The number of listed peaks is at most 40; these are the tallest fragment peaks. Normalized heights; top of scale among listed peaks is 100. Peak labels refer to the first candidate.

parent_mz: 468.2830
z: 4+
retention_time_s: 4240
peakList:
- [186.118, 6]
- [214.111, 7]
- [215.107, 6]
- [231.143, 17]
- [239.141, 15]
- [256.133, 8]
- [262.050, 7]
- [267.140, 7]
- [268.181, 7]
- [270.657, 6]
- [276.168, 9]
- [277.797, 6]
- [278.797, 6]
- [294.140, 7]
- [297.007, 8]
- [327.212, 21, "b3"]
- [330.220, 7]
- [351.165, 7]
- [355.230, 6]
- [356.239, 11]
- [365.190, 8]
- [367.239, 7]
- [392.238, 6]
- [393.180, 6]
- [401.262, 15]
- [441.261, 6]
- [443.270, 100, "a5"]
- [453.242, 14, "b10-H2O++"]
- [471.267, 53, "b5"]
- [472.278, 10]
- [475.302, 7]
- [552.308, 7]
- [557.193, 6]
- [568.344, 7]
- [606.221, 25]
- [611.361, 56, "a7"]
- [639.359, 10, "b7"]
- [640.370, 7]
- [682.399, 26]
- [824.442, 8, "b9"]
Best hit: AVRGSPAANVGVKVFKKAA
P(correct): 60%
Alternative assignments: none

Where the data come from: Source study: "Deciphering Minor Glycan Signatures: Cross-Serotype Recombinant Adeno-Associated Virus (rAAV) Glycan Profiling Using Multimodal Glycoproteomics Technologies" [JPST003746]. Experimental condition: organism: adeno-associated virus (recombinant vector); material: purified recombinant AAV vector preparation. Proteolysis was carried out with Asp-N. Spectra from timsTOF fleX MALDI-2.